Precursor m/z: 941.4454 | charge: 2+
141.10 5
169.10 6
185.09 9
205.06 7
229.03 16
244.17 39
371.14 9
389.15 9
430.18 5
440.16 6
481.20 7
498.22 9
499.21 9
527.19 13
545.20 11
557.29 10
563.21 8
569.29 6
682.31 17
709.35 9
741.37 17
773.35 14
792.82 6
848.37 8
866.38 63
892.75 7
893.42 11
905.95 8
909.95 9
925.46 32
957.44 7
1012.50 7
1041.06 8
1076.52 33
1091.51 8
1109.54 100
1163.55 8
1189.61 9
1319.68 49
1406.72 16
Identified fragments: y2+ (244.17); y5+ (557.29); y7+ (741.37); y9+ (925.46); y10+ (1012.50); y11+ (1109.54); y13+ (1319.68); y14+ (1406.72); b2+ (205.06); b4+ (389.15); b6+ (563.21); b8+ (773.35); b10+ (957.44); b4-H2O+ (371.14); b6-CH4SO+ (499.21); b6-H2O+ (545.20); b8-CH4SO+ (709.35); int(PS) (185.09); int(PSPTD) (498.22); int(PSSSPI) (569.29)
Candidate: M(ox)GPSSSPIPSPSPSPTDPK
Match confidence: confident
Runners-up: none
Elemental formula: C80H128N20O30S; Mass error: -3.4 ppm; Matched intensity: 60%; Bond coverage: 10 of 18; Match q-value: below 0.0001; Protein: Protein kinase C gamma type (PRKCG, P05129); Location: 317-335; Taxon: Homo sapiens

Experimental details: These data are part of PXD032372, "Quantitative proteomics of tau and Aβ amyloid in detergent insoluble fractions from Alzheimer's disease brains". The sample under study is from Homo sapiens. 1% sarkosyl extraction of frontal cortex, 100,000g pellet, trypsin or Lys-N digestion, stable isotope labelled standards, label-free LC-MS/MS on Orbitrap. Recorded for this sample: material: frontal cortex; clinical group: Alzheimer's disease. The digesting enzyme was trypsin. For these measurements the instrument was Orbitrap Eclipse and fragmentation was done by HCD.